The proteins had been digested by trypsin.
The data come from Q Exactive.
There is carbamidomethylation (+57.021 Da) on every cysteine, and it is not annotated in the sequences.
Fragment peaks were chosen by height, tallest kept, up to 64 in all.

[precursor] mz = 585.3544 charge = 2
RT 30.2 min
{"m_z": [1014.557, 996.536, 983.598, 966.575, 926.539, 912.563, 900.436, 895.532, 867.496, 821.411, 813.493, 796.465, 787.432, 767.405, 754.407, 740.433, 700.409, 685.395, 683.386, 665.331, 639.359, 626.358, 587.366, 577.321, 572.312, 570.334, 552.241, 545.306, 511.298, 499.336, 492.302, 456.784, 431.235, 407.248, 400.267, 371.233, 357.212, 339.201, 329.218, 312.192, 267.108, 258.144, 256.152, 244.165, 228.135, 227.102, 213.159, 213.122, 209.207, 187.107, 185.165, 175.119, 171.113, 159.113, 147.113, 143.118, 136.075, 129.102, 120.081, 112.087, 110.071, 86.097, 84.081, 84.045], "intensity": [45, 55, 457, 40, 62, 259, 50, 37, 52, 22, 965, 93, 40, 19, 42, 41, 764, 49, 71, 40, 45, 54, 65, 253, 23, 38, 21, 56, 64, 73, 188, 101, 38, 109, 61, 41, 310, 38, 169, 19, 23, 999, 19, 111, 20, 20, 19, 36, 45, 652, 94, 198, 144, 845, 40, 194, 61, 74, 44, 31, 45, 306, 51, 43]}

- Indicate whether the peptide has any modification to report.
  The answer is no.

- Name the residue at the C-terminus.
  K = lysine.

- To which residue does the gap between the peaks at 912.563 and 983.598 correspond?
  Observed difference: 71.035. Matching residue: alanine (A). Residue mass: 71.037.

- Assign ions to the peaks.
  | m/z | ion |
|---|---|
| 147.113 | y1 |
| 244.165 | y2 |
| 400.267 | y3 |
| 499.336 | y4 |
| 700.409 | y6 |
| 813.493 | y7 |
| 407.248 | y7^2 |
| 912.563 | y8 |
| 456.784 | y8^2 |
| 983.598 | y9 |
| 492.302 | y9^2 |
| 187.107 | b2 |
| 258.144 | b3 |
| 357.212 | b4 |
| 926.539 | b9 |
| 129.102 | y1-H2O |
| 683.386 | y6-NH3 |
| 796.465 | y7-NH3 |
| 895.532 | y8-NH3 |
| 966.575 | y9-NH3 |
| 339.201 | b4-H2O |
| 159.113 | a2 |
| 329.218 | a4 |
| 143.118 | VA-CO internal |
| 171.113 | VA internal |
| 185.165 | VI-CO internal |
| 213.159 | VI internal |
| 228.135 | IN internal |
| 84.081 | imm(K-NH3) |
| 86.097 | imm(L/I) |
| 112.087 | imm(R-NH3) |

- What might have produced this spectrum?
  SVAVINSVRPK, probability 0.99
Likely also present: RVQIEAGIER (2+, m/z 585.83): y1 175.119, y5 545.306, b5 626.358, y7 787.432, y9 1014.557